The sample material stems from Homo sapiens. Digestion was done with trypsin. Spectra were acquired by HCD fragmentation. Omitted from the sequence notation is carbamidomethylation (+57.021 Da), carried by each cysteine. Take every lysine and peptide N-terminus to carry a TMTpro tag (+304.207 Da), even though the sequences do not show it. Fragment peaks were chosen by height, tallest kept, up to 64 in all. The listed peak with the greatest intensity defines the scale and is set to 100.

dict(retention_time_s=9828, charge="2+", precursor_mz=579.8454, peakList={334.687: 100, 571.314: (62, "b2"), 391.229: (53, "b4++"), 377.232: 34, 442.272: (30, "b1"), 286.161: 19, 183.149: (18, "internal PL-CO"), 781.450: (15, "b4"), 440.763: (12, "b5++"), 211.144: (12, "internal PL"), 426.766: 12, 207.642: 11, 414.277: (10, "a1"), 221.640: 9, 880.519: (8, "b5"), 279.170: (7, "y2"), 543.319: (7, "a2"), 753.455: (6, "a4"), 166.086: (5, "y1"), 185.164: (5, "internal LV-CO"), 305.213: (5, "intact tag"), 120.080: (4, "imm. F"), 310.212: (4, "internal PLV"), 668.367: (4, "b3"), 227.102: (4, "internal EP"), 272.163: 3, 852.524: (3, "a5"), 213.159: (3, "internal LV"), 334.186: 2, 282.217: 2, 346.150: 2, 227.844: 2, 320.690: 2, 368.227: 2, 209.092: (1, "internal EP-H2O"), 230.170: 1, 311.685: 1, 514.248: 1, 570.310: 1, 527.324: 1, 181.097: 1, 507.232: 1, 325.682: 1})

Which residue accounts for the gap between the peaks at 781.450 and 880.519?
The distance between the peaks is 99.069, which fits the residue mass of valine (V), 99.068.

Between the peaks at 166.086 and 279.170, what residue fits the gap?
Peak-to-peak difference 113.084; matches leucine or isoleucine (L/I), residue mass 113.084.

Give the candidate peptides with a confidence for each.
HEPLVLF (prob. 99%)

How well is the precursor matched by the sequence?
Theory gives m/z 579.8457; the error is then -0.6 ppm.

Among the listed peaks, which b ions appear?
b1, b2, b3, b4 and b5.

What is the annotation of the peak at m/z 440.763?
That peak, m/z 440.763, is b5++: the first 5 residues (HEPLV), charge 2+.